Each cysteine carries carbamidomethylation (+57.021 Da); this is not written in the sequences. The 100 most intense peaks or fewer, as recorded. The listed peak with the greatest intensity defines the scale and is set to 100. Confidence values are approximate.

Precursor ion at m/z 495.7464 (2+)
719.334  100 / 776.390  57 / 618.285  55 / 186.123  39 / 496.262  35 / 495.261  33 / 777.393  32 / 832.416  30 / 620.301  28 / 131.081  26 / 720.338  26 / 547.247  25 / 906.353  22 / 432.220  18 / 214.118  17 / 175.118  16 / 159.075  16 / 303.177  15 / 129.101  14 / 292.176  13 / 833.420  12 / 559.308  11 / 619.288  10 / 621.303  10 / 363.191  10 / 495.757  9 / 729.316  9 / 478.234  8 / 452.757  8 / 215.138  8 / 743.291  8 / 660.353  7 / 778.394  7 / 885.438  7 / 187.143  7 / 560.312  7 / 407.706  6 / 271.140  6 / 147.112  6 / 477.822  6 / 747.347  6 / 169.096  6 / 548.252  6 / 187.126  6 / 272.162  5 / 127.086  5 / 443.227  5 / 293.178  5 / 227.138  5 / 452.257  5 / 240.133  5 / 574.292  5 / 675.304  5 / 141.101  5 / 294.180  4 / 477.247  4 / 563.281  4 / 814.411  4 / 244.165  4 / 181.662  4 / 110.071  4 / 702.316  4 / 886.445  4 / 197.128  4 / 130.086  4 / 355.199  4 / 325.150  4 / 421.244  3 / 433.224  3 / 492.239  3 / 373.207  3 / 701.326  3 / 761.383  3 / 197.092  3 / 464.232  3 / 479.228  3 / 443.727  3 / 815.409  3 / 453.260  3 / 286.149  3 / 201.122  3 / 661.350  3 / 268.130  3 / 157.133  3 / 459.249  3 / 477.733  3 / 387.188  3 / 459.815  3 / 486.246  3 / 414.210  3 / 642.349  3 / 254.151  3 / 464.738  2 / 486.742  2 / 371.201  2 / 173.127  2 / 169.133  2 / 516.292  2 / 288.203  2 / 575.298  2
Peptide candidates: {"SALTADEQR": "high"}
Formula: C39H67N13O17
Calculated mass: 989.4778 Da
Precursor error: +0.5 ppm
Bond coverage: 7 of 8
Precursor neutral mass: 989.478 Da
Residues whose order the peaks leave open: S1-A2
Identified fragments: y6 (719.33), y5 (618.29), y7 (832.42), a2 (131.08), y6 M+1 (720.34), y4 (547.25), y3 (432.22), y1 (175.12), b2 (159.08), y2 (303.18), y7 M+1 (833.42), y5 M+1 (619.29), internal-LT (215.14), y8-18 (885.44), internal-LT-28 (187.14), y7-18(2+) (407.71), y4 M+1 (548.25), b3 (272.16), y8-18(2+) (443.23), y7-18 (814.41), a3 (244.17), y6-17 (702.32), y8-18 M+1 (886.45), internal-LT-18 (197.13), b4-18 (355.20), y3 M+1 (433.22), b4 (373.21), y6-18 (701.33), y8-18(2+) M+1 (443.73), y7-18 M+1 (815.41), y2-17 (286.15), y3-18 (414.21), b3-18 (254.15)

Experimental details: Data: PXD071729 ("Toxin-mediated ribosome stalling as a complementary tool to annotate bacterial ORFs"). The sample was taken from Mycobacterium tuberculosis H37Rv. The protein sample was treated with trypsin for digestion. Note that the instrument was Orbitrap Eclipse.